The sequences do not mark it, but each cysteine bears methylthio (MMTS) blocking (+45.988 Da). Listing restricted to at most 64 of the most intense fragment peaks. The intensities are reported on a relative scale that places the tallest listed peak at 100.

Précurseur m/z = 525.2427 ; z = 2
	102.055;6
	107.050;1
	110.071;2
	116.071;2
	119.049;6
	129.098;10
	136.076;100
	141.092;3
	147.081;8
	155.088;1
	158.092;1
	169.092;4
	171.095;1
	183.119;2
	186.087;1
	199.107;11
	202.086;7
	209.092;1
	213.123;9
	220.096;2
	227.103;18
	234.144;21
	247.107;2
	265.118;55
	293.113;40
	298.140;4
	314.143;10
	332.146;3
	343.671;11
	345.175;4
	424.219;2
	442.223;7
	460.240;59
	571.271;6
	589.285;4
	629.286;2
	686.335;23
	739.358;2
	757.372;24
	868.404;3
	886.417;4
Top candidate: YEAPEPESK
Probability: 99%
Next best: -
Chemical formula: C46H68N10O18 | Calculated mass: 1048.4713 Da | Neutral mass: 1048.471 Da
Ion assignments: 102.055 is imm E, 136.076 is imm Y, 199.107 is int PE-CO, 209.092 is int PE-H2O, 227.103 is int PE, 234.144 is y2, 265.118 is a2, 293.113 is b2, 298.140 is int EAP, 343.671 is y6++, 345.175 is y3-H2O, 460.240 is y4, 571.271 is y5-H2O, 589.285 is y5, 686.335 is y6, 739.358 is y7-H2O, 757.372 is y7, 868.404 is y8-H2O, 886.417 is y8

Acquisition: The specimen is from Campylobacter jejuni subsp. jejuni 81116. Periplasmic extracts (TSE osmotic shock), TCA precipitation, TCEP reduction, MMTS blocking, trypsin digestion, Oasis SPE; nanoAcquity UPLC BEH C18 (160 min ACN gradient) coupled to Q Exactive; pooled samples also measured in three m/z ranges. Sample details: strain: 81116; genome: CP000814; material: cells; extract: periplasmic proteins (osmotic shock, TCA precipitation); medium: BHI with 5% fetal bovine serum; time: 16-18 h; setting: microaerobic, 37 °C. Peptides were produced with trypsin as the protease. Data were collected on Q Exactive.